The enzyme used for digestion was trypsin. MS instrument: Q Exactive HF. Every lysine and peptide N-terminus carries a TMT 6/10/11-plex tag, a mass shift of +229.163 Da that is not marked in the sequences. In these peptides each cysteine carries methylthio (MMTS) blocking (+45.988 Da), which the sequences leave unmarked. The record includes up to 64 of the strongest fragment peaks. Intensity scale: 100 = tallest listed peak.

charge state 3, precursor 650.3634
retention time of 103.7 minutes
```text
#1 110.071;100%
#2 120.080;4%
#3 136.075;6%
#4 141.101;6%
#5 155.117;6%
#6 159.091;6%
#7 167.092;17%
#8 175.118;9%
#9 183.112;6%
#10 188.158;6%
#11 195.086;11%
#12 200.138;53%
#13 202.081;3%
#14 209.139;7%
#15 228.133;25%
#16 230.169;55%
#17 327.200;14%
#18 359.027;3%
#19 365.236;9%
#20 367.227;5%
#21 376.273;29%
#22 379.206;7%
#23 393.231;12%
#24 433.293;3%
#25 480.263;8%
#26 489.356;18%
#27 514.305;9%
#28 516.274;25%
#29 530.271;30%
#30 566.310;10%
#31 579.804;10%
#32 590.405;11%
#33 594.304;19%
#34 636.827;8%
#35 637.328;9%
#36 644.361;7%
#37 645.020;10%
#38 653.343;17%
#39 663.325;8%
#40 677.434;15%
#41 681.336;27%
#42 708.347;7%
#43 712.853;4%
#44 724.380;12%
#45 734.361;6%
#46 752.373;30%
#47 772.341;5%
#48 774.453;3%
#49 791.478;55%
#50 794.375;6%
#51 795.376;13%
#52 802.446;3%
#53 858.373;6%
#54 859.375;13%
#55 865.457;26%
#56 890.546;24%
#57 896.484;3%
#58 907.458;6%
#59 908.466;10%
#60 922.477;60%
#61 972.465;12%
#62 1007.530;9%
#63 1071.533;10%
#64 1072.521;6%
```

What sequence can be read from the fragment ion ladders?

Since the precursor at m/z 650.3634 has charge 3+, its neutral mass is 1948.068 Da.

The y-ion series, read from the C-terminus, with a start of 19.018 (water plus a proton):
y1 376.273: +357.255 = K(+229.16)
y2 489.356: +113.083 = L/I
y3 590.405: +101.049 = T
y4 677.434: +87.029 = S
y5 791.478: +114.044 = N
y6 890.546: +99.068 = V
Beyond the last y ion, up to the whole peptide (MH+): 1058.53 = unidentified residues

In the b series, reading runs from the N-terminus and begins at a proton (1.007):
b1 393.231: +392.224 = Y with the terminal +229.16
b2 480.263: +87.032 = S
b3 594.304: +114.041 = N
b4 681.336: +87.032 = S
b5 752.373: +71.037 = A
b6 865.457: +113.084 = L/I
b7 922.477: +57.020 = G

Given the precursor mass, the b ion at 922.477 and the y ion at 890.546 break bonds that are 137.06 apart: H

The match is the peptide YSNSALGHVNSTIK. Its calculated mass is 1948.078 Da. Telling L from I takes more than these masses.

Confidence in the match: confident, 99%
Fragment matches:
  110.071 imm H
  136.075 imm Y
  167.092 internal GH-CO
  195.086 internal GH
  202.081 internal SN
  230.169 cleaved tag
  365.236 a1
  376.273 y1
  379.206 internal ALGH
  393.231 b1
  480.263 b2
  489.356 y2
  514.305 y7++
  530.271 b8++
  566.310 a3
  579.804 b9++
  590.405 y3
  594.304 b3
  636.827 b10++
  637.328 b10++ isotope
  644.361 p-H2O+++
  653.343 a4
  663.325 b4-H2O
  677.434 y4
  681.336 b4
  724.380 a5
  734.361 b5-H2O
  752.373 b5
  774.453 y5-NH3
  791.478 y5
  865.457 b6
  890.546 y6
  922.477 b7